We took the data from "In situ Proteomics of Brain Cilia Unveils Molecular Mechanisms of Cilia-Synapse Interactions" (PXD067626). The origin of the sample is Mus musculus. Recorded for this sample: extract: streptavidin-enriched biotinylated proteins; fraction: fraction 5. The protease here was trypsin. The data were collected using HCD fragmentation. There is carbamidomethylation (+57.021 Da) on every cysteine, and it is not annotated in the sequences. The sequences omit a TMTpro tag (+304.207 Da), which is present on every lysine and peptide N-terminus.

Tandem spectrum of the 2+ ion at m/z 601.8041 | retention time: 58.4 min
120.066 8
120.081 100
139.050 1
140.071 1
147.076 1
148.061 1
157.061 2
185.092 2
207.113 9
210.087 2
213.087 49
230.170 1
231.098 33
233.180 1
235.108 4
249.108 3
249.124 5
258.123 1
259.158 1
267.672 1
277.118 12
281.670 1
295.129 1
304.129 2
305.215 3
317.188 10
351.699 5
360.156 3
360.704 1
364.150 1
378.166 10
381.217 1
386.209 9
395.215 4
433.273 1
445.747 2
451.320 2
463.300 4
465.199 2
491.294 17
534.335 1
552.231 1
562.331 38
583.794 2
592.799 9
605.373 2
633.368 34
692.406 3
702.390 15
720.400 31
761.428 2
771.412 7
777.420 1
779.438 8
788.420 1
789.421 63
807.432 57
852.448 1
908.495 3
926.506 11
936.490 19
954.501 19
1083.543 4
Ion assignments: y(1) = 120.07 | y(2) = 249.11 | b(1) = 491.29 | b(2) = 562.33 | b(3) = 633.37 | b(4) = 720.40 | b(5) = 807.43 | b(6) = 954.50 | b(7) = 1083.54 | y(2)-H2O = 231.10 | y(3)-H2O = 378.17 | y(4)-H2O = 465.20 | y(5)-H2O = 552.23 | b(4)-H2O = 702.39 | b(5)-H2O = 789.42 | b(6)-H2O = 936.49 | a(1) = 463.30 | a(2) = 534.34 | a(3) = 605.37 | a(4) = 692.41 | a(5) = 779.44 | a(6) = 926.51 | prec-H2O^2 = 592.80 | int SF-CO = 207.11 | int SF = 235.11 | int FE-CO = 249.12 | int FE = 277.12 | int SFE = 364.15 | imm(F) = 120.08 | intact tag = 305.22
Leading candidate: WAASSFET - 99%
Precursor mass error: -0.3 ppm
Backbone bonds with an ion: 7 of 7
Protein: Leucine carboxyl methyltransferase 1 (Lcmt1, A2RTH5)
Residues the ladder does not order: none